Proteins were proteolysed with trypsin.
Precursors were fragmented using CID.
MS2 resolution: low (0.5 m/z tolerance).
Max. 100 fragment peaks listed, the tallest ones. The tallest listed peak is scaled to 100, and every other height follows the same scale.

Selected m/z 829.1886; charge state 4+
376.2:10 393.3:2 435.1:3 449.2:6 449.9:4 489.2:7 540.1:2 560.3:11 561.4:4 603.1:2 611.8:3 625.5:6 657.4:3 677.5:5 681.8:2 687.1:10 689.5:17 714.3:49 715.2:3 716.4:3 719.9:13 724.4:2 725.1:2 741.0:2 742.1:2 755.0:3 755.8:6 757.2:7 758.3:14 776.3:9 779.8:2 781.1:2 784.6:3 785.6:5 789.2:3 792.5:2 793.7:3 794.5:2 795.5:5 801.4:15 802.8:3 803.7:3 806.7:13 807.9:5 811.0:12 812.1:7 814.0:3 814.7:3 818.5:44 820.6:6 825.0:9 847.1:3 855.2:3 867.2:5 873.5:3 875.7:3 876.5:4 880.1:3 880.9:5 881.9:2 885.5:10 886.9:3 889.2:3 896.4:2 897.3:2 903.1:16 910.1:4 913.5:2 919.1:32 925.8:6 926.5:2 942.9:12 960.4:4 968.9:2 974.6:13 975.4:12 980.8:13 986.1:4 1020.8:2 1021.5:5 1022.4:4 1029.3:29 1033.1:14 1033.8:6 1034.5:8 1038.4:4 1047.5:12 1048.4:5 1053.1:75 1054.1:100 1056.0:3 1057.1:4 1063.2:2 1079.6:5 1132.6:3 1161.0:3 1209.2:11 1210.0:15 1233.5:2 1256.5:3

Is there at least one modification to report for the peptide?
Yes. Reportable: a TMT 6/10/11-plex tag on the N-terminus, carbamidomethylation on C12, carbamidomethylation on C19 and a TMT 6/10/11-plex tag on K25.

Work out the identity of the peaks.
376.2 is y1, 489.2 is y2, 560.3 is y3, 689.5 is y4, 885.5 is y6, 1033.1 is y16^2, 1209.2 is y20^2, 806.7 is y20^3, 393.3 is b1, 903.1 is b14^2, 919.1 is b22^3, 1034.5 is b7-NH3, 825.0 is prec-H2O^4, 561.4 is y3 13C

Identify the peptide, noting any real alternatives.
#1 [+229.1629]-YFSNRPGPTPGC[+57.0215]QLPRPNC[+57.0215]PVEALK[+229.1629]	0.99